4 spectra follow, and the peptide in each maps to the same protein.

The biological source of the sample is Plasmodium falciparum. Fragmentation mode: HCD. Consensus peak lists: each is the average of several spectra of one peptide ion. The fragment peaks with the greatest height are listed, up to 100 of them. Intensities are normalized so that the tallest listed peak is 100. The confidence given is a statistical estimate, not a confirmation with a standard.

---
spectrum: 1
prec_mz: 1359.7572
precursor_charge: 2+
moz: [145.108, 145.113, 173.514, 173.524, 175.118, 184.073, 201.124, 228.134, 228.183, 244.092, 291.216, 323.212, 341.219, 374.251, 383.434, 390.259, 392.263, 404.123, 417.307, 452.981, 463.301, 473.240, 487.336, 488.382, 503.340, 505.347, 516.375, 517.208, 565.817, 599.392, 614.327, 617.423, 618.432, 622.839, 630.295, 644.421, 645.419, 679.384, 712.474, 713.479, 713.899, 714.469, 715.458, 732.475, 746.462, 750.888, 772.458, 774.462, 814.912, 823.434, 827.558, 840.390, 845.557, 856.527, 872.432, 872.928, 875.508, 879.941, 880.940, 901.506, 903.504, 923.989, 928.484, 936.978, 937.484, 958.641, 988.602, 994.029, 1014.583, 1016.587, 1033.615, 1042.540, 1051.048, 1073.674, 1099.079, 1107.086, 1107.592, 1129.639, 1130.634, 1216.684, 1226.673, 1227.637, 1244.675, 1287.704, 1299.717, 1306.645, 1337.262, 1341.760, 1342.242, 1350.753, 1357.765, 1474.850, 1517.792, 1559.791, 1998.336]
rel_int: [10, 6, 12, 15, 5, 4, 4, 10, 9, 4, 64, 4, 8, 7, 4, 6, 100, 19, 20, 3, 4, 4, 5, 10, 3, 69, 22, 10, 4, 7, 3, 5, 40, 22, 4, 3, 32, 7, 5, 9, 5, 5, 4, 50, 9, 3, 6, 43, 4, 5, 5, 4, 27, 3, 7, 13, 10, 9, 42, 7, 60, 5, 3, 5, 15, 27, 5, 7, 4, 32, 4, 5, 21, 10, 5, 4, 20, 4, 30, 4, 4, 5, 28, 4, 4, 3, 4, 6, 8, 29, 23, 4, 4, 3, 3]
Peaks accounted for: 291.216 is y1; 392.263 is y2; 505.347 is y3; 618.432 is y4; 732.475 is y5; 845.557 is y6; 958.641 is y7; 1073.674 is y8; 1474.850 is y11; 417.307 is b1; 516.375 is b2; 645.419 is b3; 774.462 is b4; 903.504 is b5; 1016.587 is b6; 1130.634 is b7; 1244.675 is b8; 1357.765 is b9; 679.384 is b9(2+); 1517.792 is b10; 823.434 is b11(2+); 880.940 is b12(2+); 937.484 is b13(2+); 994.029 is b14(2+); 1051.048 is b15(2+); 1107.592 is b16(2+); 374.251 is y2-18; 487.336 is y3-18; 714.469 is y5-18; 1226.673 is b8-18; 750.888 is b10-17(2+); 814.912 is b11-17(2+); 872.432 is b12-17(2+); 928.484 is b13-18(2+); 1042.540 is b15-17(2+); 1099.079 is b16-17(2+); 488.382 is a2; 617.423 is a3; 746.462 is a4; 875.508 is a5; 988.602 is a6; 1216.684 is a8; 1350.753 is parent-18(2+); 228.134 is internal-LN; 244.092 is internal-QD; 341.219 is internal-ILN; 404.123 is internal-C[Carbamidomethyl]QD; 517.208 is internal-IC[Carbamidomethyl]QD; 145.108 is cleaved tag; 872.928 is b12-17(2+) M+1
What it could be:
- [iTRAQ4plex]-K[iTRAQ4plex]VEEELNNIC[Carbamidomethyl]QDILNLLTK[iTRAQ4plex] (confident, 99%)

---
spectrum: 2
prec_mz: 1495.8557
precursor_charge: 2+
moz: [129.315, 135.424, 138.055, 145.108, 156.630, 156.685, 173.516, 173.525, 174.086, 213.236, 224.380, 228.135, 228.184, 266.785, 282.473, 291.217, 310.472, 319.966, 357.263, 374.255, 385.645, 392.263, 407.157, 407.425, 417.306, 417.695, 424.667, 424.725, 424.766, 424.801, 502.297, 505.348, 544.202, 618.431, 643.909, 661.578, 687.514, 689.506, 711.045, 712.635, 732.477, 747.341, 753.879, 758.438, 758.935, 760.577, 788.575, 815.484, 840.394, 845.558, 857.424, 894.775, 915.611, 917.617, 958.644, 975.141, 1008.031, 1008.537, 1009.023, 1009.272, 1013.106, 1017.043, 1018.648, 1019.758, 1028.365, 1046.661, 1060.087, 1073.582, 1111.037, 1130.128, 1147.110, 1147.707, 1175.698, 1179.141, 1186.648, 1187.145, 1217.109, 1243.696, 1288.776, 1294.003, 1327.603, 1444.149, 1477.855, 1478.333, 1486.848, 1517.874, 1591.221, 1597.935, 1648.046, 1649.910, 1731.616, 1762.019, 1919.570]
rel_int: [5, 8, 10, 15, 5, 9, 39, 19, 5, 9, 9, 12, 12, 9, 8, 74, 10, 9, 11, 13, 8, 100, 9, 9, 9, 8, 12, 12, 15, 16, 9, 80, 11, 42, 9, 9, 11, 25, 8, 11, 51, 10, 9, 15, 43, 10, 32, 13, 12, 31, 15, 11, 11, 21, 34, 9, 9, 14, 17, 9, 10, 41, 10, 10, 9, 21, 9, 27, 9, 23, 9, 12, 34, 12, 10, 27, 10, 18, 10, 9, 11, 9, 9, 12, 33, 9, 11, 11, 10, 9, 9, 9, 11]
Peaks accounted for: 291.217 is y1; 392.263 is y2; 505.348 is y3; 618.431 is y4; 732.477 is y5; 845.558 is y6; 958.644 is y7; 417.306 is b1; 689.506 is b2; 788.575 is b3; 917.617 is b4; 1046.661 is b5; 1175.698 is b6; 1288.776 is b7; 815.484 is b10(2+); 1017.043 is b13(2+); 1073.582 is b14(2+); 1130.128 is b15(2+); 1187.145 is b16(2+); 1243.696 is b17(2+); 374.255 is y2-18; 1008.031 is b13-18(2+); 1008.537 is b13-17(2+); 760.577 is a3; 1147.707 is a6; 1486.848 is parent-18(2+); 228.135 is internal-LN; 145.108 is cleaved tag; 1009.023 is b13-17(2+) M+1
What it could be:
- [iTRAQ4plex]-K[iTRAQ4plex]K[iTRAQ4plex]VEEELNNIC[Carbamidomethyl]QDILNLLTK[iTRAQ4plex] (confident, 99%)

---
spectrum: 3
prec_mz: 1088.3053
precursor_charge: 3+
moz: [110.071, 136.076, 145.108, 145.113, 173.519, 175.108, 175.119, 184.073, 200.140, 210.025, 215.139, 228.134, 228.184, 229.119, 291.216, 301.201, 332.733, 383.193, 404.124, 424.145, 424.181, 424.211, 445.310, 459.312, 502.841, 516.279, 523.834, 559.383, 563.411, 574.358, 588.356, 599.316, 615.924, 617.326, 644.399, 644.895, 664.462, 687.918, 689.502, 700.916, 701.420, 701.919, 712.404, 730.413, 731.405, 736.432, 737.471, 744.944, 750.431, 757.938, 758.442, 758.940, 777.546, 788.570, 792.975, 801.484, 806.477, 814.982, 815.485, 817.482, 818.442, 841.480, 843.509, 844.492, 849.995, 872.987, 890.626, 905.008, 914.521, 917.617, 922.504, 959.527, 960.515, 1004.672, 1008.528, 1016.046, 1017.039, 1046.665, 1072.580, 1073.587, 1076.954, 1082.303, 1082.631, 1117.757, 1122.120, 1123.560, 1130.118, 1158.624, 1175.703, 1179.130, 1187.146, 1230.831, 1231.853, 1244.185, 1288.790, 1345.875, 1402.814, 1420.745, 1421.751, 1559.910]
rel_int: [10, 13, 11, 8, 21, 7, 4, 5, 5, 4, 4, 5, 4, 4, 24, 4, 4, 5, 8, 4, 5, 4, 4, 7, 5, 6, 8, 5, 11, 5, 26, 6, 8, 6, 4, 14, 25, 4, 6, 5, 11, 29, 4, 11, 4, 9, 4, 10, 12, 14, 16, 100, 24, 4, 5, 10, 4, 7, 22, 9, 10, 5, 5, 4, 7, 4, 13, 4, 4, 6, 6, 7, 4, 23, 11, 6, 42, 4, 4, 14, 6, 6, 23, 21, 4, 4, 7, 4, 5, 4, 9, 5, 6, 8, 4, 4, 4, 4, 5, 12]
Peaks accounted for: 291.216 is y1; 563.411 is y2; 664.462 is y3; 332.733 is y3(2+); 777.546 is y4; 890.626 is y5; 1004.672 is y6; 502.841 is y6(2+); 1117.757 is y7; 559.383 is y7(2+); 1230.831 is y8; 615.924 is y8(2+); 1345.875 is y9; 737.471 is y10(2+); 817.482 is y11(2+); 689.502 is b2; 788.570 is b3; 917.617 is b4; 459.312 is b4(2+); 1046.665 is b5; 523.834 is b5(2+); 1175.703 is b6; 588.356 is b6(2+); 1288.790 is b7; 644.895 is b7(2+); 1402.814 is b8; 701.919 is b8(2+); 758.940 is b9(2+); 815.485 is b10(2+); 959.527 is b12(2+); 1017.039 is b13(2+); 1073.587 is b14(2+); 1130.118 is b15(2+); 1187.146 is b16(2+); 750.431 is b9-17(2+); 806.477 is b10-18(2+); 1008.528 is b13-17(2+); 1082.303 is parent-18(3+); 1082.631 is parent-17(3+); 200.140 is internal-LN-28; 215.139 is internal-LT; 228.134 is internal-LN; 229.119 is internal-VE; 404.124 is internal-C[Carbamidomethyl]QD; 145.108 is cleaved tag; 1231.853 is y8 M+1
What it could be:
- [iTRAQ4plex]-K[iTRAQ4plex]K[iTRAQ4plex]VEEELNNIC[Carbamidomethyl]QDILNLLTK[iTRAQ4plex]K[iTRAQ4plex] (confident, 99%)

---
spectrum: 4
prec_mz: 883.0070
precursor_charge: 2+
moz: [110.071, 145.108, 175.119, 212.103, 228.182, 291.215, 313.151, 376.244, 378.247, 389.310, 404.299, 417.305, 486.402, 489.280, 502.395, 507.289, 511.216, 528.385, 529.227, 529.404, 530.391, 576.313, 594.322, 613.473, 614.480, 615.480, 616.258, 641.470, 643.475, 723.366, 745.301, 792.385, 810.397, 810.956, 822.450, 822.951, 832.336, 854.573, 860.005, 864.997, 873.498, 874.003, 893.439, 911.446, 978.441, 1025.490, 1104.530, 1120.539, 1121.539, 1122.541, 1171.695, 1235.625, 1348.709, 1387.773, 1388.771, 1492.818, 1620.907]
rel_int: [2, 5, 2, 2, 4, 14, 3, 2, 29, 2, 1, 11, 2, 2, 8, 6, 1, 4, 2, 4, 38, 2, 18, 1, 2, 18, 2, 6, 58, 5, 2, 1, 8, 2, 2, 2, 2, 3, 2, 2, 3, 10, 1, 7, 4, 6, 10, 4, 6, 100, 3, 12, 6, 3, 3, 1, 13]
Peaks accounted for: 291.215 is y1; 378.247 is y2; 507.289 is y3; 594.322 is y4; 723.366 is y5; 810.397 is y6; 911.446 is y7; 1025.490 is y8; 1122.541 is y9; 1235.625 is y10; 1348.709 is y11; 417.305 is b1; 530.391 is b2; 643.475 is b3; 854.573 is b5; 1171.695 is b8; 1387.773 is b10; 489.280 is y3-18; 576.313 is y4-18; 792.385 is y6-18; 893.439 is y7-18; 1104.530 is y9-18; 389.310 is a1; 502.395 is a2; 615.480 is a3; 874.003 is parent-18(2+); 212.103 is internal-PN; 313.151 is internal-PNT; 529.227 is internal-PNTSE; 616.258 is internal-PNTSES; 145.108 is cleaved tag; 1388.771 is b10 M+1
What it could be:
- [iTRAQ4plex]-K[iTRAQ4plex]LIPNTSESESK[iTRAQ4plex] (confident, 99%)

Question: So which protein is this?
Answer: 14-3-3 protein I (14-3-3I, C0H4V6).

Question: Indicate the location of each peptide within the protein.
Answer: KKVEEELNNICQDILNLLTK (99-118), KKVEEELNNICQDILNLLTKK (99-119), KVEEELNNICQDILNLLTK (100-118), KLIPNTSESESK (119-130).

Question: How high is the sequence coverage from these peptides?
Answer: The covered part amounts to 32 of 262 residues (12%).